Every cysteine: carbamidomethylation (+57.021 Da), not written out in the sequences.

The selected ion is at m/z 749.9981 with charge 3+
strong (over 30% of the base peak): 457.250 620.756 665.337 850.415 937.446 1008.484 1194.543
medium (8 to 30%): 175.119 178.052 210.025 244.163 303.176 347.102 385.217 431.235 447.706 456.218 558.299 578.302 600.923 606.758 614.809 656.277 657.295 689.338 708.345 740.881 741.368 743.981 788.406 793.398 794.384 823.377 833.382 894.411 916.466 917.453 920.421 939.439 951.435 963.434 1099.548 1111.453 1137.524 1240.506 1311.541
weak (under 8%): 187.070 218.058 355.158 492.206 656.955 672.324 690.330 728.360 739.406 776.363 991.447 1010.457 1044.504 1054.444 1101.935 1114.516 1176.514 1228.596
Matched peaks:
175.119,y1
303.176,y2
431.235,y3
578.302,y4
665.337,y5
793.398,y6
850.415,y7
937.446,y8
1008.484,y9
1137.524,y10
1194.543,y11
708.345,b5
823.377,b6
894.411,b7
447.706,b7++
1054.444,b8
1111.453,b9
1240.506,b10
620.756,b10++
1311.541,b11
656.277,b11++
776.363,y6-NH3
833.382,y7-NH3
920.421,y8-NH3
991.447,y9-NH3
690.330,b5-H2O
187.070,internal DA
218.058,internal CG
347.102,internal DAC
Candidate sequences:
  RKEYMDACGEASGQSFQQR, very strong
Modifications: only the fixed ones
Molecular formula: C91H142N30O33S2
Intensity explained: 61%
Cleavages seen: 14 of 18
Protein: Zinc finger CCHC domain-containing protein 8 (Zcchc8, Q9CYA6)
Organism: Mus musculus
Stretches of unproven order: R1-M5

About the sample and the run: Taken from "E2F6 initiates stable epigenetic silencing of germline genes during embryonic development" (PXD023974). Taxon: Mus musculus. The sample: strain: E14TG2a embryonic stem cells; material: nuclear extract; genotype: 3xHA-E2F6 expressing; treatment: anti-HA immunoprecipitation. What were the spectra measured on? Q Exactive Plus.